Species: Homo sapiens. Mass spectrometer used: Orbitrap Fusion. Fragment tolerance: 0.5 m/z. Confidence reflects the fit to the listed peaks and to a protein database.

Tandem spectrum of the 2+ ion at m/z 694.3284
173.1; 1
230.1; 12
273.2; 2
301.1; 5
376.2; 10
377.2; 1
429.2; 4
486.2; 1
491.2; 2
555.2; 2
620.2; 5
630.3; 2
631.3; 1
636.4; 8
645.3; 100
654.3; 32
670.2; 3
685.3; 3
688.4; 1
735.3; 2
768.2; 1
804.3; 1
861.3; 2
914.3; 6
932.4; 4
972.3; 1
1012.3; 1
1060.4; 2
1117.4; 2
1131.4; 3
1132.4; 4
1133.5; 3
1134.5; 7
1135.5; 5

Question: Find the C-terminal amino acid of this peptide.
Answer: Lysine (K).

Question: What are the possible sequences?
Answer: [+229.1629]-AQGS[+79.9663]DEDK[+229.1629]
Reliability: 99%

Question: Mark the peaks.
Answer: [(376.2, "y1"), (620.2, "y3"), (735.3, "y4"), (301.1, "b1"), (429.2, "b2"), (486.2, "b3"), (1012.3, "b7"), (804.3, "y5-H3PO4"), (861.3, "y6-H3PO4"), (555.2, "b4-H3PO4"), (670.2, "b5-H3PO4"), (914.3, "b7-H3PO4"), (645.3, "precursor-H3PO4++"), (685.3, "precursor-H2O++"), (377.2, "y1 iso1")]